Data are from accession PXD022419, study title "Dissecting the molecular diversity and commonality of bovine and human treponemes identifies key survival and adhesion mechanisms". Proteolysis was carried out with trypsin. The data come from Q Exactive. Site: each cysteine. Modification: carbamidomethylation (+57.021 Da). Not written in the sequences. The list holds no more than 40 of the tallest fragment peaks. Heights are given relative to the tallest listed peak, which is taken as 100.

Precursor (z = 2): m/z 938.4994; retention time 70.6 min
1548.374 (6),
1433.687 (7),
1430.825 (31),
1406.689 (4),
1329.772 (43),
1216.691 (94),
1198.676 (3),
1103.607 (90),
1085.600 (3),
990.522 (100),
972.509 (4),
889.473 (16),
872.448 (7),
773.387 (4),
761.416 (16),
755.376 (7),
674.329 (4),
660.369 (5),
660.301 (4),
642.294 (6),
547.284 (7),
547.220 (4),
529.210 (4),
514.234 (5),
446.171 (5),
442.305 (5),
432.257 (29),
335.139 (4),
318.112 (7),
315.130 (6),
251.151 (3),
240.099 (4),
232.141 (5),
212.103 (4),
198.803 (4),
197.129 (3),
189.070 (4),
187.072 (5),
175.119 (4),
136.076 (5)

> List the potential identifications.
MGEQTLLITQTIDSIGR
ID confidence: high, 99%

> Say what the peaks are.
175.119 -> y1, 187.072 -> GE internal, 189.070 -> b2, 232.141 -> y2, 315.130 -> GEQ internal, 318.112 -> b3, 432.257 -> y4, 446.171 -> b4, 529.210 -> b5-H2O, 547.220 -> b5, 547.284 -> y5, 642.294 -> b6-H2O, 660.301 -> b6, 660.369 -> y6, 755.376 -> b7-H2O, 761.416 -> y7, 773.387 -> b7, 872.448 -> y8-NH3, 889.473 -> y8, 972.509 -> y9-H2O, 990.522 -> y9, 1085.600 -> y10-H2O, 1103.607 -> y10, 1198.676 -> y11-H2O, 1216.691 -> y11, 1329.772 -> y12, 1430.825 -> y13

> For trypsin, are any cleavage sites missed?
No, none.